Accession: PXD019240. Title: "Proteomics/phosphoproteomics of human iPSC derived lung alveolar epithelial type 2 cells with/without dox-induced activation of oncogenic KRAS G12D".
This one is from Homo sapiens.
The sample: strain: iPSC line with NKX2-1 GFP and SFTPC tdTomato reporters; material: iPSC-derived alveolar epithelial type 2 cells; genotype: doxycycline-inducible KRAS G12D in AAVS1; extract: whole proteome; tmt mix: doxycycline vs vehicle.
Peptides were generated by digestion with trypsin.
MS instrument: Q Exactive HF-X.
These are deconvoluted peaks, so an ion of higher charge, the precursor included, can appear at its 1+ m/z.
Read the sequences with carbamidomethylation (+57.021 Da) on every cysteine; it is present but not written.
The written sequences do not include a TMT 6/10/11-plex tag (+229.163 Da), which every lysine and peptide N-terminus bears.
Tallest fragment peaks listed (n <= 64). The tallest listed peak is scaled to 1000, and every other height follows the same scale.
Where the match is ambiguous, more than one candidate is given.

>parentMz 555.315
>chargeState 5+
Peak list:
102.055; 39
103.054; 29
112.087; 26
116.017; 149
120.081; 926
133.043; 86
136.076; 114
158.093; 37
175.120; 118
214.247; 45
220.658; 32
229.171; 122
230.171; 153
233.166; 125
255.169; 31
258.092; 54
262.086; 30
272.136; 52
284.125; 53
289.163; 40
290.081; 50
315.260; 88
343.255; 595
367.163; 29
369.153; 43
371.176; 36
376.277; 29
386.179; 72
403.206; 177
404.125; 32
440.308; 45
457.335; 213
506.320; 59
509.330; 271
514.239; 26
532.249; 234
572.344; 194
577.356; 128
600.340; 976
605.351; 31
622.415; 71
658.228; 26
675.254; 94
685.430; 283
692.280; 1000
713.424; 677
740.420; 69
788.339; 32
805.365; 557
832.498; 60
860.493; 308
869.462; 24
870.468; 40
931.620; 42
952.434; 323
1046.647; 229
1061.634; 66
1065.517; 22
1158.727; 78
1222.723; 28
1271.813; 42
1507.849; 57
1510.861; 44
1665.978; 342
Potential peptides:
1. LYAYEPADTALLLDNM[Oxidation]KK, 90%
Molecular formula: C118[13C]12H209N24[15N]3O36S | Share of listed intensity explained: 14% | Bond coverage: 7 of 17 | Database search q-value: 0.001 | From protein: Anterior gradient protein 2 homolog (AGR2, O95994) | Location: 149-166 | Order not shown by the fragments: P6-L12, L13-K17
Peak identities: 343.26 b1, 230.17 intact tag, 577.36 b3, 136.08 Imm-Y, 315.26 a1, 1158.73 y6-CH4SO, 740.42 b4, 506.32 b2, 1271.81 y7-CH4SO, 102.06 Imm-E, 376.28 y1, 1222.72 y6, 869.46 b5